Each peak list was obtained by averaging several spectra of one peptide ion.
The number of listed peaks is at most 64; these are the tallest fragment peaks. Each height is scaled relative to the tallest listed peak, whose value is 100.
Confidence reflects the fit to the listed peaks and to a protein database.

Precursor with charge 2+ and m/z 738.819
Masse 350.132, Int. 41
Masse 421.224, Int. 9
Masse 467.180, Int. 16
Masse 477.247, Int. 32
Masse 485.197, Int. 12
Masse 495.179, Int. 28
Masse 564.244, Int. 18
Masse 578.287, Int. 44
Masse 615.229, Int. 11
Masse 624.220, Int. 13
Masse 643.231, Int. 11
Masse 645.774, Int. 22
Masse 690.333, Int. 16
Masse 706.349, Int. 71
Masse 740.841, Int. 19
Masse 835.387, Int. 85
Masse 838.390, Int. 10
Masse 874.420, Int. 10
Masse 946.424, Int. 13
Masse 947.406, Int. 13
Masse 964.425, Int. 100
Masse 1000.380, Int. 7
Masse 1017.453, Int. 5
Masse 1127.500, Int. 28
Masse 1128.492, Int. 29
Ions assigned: [(477.247, "y4"), (578.287, "y5 +T"), (706.349, "y6 +Q"), (835.387, "y7 +E"), (964.425, "y8 +E"), (1127.500, "y9 +Y"), (564.244, "y9^2+"), (645.774, "y10^2+ +Y"), (350.132, "b3 +EGY"), (1000.380, "b8"), (946.424, "y8-H2O"), (947.406, "y8-NH3"), (495.179, "b4-H2O"), (624.220, "b5-H2O"), (1128.492, "y9 13C")]
Proposed sequence: EGYYEEQTGC[Carbamidomethyl]IK, secure, 99%
Modified residues: carbamidomethylation on C10; Calculated monoisotopic mass: 1475.6239 Da; Bond coverage: 7 of 11; Order not shown by the fragments: E1-G2, G9-K12

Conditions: This one is from Zea mays. Which fragmentation method? CID.